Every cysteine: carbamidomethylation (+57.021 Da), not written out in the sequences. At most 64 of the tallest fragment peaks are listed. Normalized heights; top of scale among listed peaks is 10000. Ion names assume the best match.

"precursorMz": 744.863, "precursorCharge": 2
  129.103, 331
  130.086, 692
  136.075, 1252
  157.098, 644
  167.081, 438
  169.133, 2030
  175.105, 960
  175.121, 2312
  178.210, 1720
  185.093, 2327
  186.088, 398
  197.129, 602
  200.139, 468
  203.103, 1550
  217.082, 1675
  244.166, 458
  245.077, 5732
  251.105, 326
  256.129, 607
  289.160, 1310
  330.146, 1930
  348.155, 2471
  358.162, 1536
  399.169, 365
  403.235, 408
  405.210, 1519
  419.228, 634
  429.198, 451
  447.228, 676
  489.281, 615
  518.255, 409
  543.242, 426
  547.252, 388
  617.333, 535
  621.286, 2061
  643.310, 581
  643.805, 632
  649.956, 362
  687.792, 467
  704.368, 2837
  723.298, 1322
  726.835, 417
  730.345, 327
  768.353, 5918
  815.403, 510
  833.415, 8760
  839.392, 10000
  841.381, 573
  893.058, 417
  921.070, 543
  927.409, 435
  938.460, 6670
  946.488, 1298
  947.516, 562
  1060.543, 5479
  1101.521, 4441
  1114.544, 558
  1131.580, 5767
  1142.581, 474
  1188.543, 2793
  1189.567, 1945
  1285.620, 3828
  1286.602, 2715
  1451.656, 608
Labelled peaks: 175.121 is y1, 186.088 is internal AN, 217.082 is a2, 245.077 is b2, 289.160 is y2, 358.162 is b3, 429.198 is b4, 489.281 is y4, 543.242 is b5, 617.333 is y5, 704.368 is y6, 768.353 is b7-NH3, 815.403 is y7-H2O, 833.415 is y7, 946.488 is y8, 1060.543 is y9, 1101.521 is b10, 1114.544 is y10-NH3, 1131.580 is y10
Candidate peptides: {"DEIANIESQTVNR": 0.90}
Modified residues: none; Share of listed intensity explained: 45%; Cleavages seen: 11 of 12; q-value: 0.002; From protein: Exosome complex component RRP4 (LOC113492526, A0A7E5VBY2); Taxon: Trichoplusia ni; Measured neutral mass: 1487.711 Da

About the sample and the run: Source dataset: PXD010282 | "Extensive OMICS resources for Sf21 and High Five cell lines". Organisms in this study: Spodoptera frugiperda and Trichoplusia ni. Sample details: strain: High Five; material: cells; extract: tryptic peptides, high pH reversed-phase prefractionated; method: MaxQuant Andromeda peak list, HCD FTMS. Peptides were produced with trypsin as the protease. Fragment m/z values are singly charged equivalents where a charge could be assigned, and as recorded otherwise.